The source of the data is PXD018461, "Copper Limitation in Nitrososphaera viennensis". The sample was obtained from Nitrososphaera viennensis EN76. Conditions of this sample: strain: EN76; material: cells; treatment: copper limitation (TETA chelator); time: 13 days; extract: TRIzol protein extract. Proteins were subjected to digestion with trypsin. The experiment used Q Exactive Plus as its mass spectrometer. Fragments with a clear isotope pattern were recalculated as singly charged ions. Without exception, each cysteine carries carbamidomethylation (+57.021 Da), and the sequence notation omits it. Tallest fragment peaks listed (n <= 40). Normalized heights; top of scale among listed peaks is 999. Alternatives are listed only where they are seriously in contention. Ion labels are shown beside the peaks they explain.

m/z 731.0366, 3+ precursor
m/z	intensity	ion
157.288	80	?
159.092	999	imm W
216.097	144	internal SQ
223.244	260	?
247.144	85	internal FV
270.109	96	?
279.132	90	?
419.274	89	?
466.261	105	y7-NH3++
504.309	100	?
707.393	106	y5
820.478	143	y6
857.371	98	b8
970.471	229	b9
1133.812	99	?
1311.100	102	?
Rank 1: IEAHSFDGLWSQLWQFVK
Posterior probability: 0.60
Alternatives: anything else (0.40)
Precursor neutral mass: 2190.088 Da